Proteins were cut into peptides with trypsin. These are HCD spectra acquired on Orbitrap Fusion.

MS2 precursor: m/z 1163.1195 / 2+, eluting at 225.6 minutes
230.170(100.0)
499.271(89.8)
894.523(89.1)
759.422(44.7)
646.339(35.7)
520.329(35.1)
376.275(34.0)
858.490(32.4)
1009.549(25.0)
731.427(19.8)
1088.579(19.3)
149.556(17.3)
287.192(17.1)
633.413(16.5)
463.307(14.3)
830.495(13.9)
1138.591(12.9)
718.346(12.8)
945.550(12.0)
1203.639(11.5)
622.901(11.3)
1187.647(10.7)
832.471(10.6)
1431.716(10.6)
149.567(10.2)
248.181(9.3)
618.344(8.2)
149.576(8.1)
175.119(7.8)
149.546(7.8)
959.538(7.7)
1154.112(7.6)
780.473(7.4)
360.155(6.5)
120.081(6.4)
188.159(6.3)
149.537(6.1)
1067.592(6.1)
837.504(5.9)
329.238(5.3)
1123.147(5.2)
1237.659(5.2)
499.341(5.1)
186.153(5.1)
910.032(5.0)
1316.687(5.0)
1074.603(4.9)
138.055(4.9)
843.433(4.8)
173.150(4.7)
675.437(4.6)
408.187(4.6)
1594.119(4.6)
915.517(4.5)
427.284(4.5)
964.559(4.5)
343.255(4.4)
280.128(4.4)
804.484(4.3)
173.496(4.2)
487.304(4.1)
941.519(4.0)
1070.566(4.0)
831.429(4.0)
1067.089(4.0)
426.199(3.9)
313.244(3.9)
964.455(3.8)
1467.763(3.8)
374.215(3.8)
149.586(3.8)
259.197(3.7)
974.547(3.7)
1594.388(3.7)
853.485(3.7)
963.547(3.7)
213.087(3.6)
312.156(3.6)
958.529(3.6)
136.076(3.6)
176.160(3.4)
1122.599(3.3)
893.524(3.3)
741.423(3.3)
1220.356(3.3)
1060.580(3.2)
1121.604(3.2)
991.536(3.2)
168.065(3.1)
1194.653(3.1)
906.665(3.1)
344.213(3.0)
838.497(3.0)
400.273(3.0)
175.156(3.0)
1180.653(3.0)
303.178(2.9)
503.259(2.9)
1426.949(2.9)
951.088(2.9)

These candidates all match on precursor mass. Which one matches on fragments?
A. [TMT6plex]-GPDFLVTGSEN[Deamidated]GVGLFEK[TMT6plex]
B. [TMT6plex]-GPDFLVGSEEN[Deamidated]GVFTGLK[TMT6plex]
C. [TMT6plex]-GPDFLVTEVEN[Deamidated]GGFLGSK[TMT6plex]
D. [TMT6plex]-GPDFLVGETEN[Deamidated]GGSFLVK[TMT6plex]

C; [TMT6plex]-GPDFLVTEVEN[Deamidated]GGFLGSK[TMT6plex]. For the b and y ions, the match counts are 8 for A, 9 for B, 21 for C and 9 for D.

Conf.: 99%
Annotation:
imm F: 120.08
internal PD: 213.09
tag ion: 230.17
a1+: 259.20
b1+: 287.19
internal PDF: 360.16
y1+: 376.28
y2+: 463.31
b3+: 499.27
y3+: 520.33
a4+: 618.34
y4+: 633.41
b4+: 646.34
a5+: 731.43
b5+: 759.42
y5+: 780.47
a6+: 830.50
y6+: 837.50
b6+: 858.49
y7+: 894.52
b7-H2O+: 941.52
b7+: 959.54
y8-H2O+: 991.54
y8+: 1009.55
a8+: 1060.58
b8-H2O+: 1070.57
b8+: 1088.58
y9+: 1138.59
precursor-H2O++: 1154.11
b9+: 1187.65
y10+: 1237.66
b10+: 1316.69
b11+: 1431.72
y12+: 1467.76